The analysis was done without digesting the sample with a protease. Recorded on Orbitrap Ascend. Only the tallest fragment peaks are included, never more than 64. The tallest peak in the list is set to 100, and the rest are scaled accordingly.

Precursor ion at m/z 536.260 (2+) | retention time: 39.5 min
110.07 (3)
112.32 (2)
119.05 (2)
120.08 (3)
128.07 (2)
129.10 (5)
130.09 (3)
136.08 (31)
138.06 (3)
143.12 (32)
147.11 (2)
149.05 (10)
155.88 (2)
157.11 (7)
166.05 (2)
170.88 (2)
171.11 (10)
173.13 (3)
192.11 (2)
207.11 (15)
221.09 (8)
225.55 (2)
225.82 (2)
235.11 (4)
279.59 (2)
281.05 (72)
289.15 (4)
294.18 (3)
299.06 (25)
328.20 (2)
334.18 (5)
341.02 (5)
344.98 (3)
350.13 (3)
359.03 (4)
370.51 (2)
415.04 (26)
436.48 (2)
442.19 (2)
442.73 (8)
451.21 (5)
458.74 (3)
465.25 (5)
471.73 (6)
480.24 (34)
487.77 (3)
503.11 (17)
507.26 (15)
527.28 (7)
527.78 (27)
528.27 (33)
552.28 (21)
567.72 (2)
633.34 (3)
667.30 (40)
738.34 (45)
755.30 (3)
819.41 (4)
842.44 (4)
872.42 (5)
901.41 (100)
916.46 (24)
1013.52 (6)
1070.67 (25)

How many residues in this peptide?
10 residues.

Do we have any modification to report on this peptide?
None to report.

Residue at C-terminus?
Lysine (K).

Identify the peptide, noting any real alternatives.
AVYADSGNFK
Confidence: secure
Lower-ranked matches: none close

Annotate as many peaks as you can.
mz,ion
120.08,immonium F
129.10,y(1)-H2O
130.09,y(1)-NH3
136.08,immonium Y
143.12,a(2)
147.11,y(1)
171.11,b(2)
207.11,internal-YA-CO
235.11,internal-YA
294.18,y(2)
334.18,b(3)
350.13,internal-YAD
451.21,y(8)++
465.25,y(4)
552.28,y(5)
667.30,y(6)
738.34,y(7)
901.41,y(8)